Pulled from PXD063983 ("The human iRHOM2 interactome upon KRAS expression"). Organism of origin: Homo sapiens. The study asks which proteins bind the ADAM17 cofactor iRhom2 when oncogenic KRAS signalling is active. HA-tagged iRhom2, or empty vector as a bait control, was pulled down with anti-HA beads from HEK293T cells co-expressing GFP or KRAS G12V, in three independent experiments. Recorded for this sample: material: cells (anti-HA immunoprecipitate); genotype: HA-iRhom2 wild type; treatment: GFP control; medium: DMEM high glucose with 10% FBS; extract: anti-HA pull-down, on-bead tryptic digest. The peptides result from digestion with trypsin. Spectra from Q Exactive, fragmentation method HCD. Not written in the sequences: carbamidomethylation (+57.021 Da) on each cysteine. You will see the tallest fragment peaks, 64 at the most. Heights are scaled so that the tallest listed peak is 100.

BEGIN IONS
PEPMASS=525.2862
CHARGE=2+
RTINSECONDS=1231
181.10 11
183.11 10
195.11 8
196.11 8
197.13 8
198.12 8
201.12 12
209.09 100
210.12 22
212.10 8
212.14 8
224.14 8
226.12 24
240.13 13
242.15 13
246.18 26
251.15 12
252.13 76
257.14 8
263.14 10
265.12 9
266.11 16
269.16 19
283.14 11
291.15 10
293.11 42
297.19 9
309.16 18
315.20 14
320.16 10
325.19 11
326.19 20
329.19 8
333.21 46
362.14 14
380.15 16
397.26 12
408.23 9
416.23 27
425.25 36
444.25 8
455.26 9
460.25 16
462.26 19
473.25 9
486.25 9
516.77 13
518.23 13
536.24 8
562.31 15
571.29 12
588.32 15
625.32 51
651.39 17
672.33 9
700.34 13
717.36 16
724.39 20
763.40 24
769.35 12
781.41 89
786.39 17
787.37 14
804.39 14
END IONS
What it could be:
1. [Delta:H(2)C(2)]-NKGVYESVK - probable
PTMs: an acetaldehyde adduct on the N-terminus | Error: +2.4 ppm | Share of listed intensity explained: 60% | Backbone bonds with an ion: 7 of 8 | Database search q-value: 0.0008 | Measured neutral mass: 1048.558 Da
Peaks accounted for:
246.18 → y2
251.15 → b2-H2O
252.13 → b2-NH3
265.12 → int. YE-CO
269.16 → b2
293.11 → int. YE
309.16 → b3-NH3
315.20 → y3-H2O
320.16 → int. GVY
326.19 → b3
333.21 → y3
362.14 → int. YES-H2O
380.15 → int. YES
397.26 → a4
408.23 → b4-NH3
425.25 → b4
444.25 → y4-H2O
455.26 → y8 2+
462.26 → y4
516.77 → precursor-NH3 2+
571.29 → b5-NH3
588.32 → b5
625.32 → y5
700.34 → b6-NH3
717.36 → b6
724.39 → y6
763.40 → y7-H2O
781.41 → y7
786.39 → b7-H2O
787.37 → b7-NH3
804.39 → b7